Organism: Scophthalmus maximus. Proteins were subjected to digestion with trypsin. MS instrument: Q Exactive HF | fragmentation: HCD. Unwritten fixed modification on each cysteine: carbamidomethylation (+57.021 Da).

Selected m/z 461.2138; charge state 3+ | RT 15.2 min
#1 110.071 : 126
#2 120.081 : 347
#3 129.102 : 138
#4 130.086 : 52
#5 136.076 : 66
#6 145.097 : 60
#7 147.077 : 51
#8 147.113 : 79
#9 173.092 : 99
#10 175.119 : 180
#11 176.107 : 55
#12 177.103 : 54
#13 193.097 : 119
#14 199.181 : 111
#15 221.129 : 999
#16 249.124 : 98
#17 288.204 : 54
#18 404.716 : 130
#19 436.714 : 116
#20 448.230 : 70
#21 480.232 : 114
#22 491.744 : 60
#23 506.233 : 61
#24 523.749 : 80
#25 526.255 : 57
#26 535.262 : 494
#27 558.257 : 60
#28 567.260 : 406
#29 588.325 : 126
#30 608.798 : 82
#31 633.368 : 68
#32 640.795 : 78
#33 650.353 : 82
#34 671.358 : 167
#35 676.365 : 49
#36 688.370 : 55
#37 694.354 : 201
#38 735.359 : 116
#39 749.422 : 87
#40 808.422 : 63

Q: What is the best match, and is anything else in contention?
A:
1. TFSSSHM[Oxidation]NWIR [firm]

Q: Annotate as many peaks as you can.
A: {"a2+": 221.13, "y9-CH4SO++": 535.26, "y9++": 567.26, "immonium F": 120.08, "y1+": 175.12, "y5-CH4SO+": 671.36, "y6-CH4SO++": 404.72, "immonium H": 110.07, "y4+": 588.33, "y6++": 436.71, "y5+": 735.36, "y7++": 480.23, "b2+": 249.12, "y10-CH4SO++": 608.80, "y8++": 523.75, "y10++": 640.80, "y7-CH4SO++": 448.23, "y6-CH4SO+": 808.42, "y8-CH4SO++": 491.74, "y9-H2O++": 558.26, "y2+": 288.20}

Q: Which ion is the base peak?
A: The ion a2+ gives the peak at m/z 221.129; it corresponds to the first 2 residues (TF), charge 1+, minus CO.

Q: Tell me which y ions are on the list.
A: y1, y2, y4, y5, y6, y7, y8, y9 and y10.